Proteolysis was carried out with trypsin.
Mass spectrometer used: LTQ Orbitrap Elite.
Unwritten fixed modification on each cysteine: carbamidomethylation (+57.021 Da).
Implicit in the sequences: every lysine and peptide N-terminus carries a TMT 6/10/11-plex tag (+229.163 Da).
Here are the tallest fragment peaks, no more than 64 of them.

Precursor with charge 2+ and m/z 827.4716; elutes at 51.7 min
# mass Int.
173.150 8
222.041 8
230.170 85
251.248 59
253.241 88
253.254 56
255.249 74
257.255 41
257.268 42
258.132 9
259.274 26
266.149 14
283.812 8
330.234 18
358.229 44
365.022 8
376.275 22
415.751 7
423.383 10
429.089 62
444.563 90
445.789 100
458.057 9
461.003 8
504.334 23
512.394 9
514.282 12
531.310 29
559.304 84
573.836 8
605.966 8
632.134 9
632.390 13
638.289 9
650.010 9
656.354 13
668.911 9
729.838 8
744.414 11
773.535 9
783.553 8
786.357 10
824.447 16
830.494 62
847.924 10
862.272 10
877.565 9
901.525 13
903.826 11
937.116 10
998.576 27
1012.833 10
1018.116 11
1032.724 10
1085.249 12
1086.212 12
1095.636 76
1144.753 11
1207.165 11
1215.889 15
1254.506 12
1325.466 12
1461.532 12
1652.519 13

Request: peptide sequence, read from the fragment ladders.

The neutral mass calculated from the precursor m/z 827.4716 and charge 2+ is 1652.929 Da.

y series | from C-terminus | start H2O + H+ (19.018):
y1 376.275: +357.257 = K(+229.16)
y2 504.334: +128.059 = Q
y3 632.390: +128.056 = Q
y5 830.494: +198.104 = a gap that fits P + T (order open)
y6 901.525: +71.031 = A
y7 998.576: +97.051 = P
y8 1095.636: +97.060 = P
From the final y ion to the full peptide (MH+): 558.30 = unidentified residues

The b ions, taken from the N-terminus, build up from a proton (1.007):
b1 358.229: +357.222 = Q with the terminal +229.16
b3 559.304: +201.075 = a gap that fits N + S (order open)
b4 656.354: +97.050 = P
b6 824.447: +168.093 = a gap that fits A + P (order open)

These steps get as far as Q<gap 201.075>PPA<gap 198.104>QQK, leaving the gaps open.

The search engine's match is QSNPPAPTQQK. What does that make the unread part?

201.075 Da is SN, whose residues add up to 201.075.
198.104 Da is PT, whose residues add up to 198.100.
Calculated mass 1652.925 Da; observed 1652.929 Da.

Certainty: high, 99%
Annotation: 230.170: cleaved tag, 559.304: b3, 1095.636: y8, 830.494: y5, 358.229: b1, 531.310: a3, 998.576: y7, 504.334: y2, 376.275: y1, 330.234: a1, 824.447: b6, 266.149: internal PPA, 656.354: b4, 632.390: y3, 901.525: y6, 415.751: y5^2+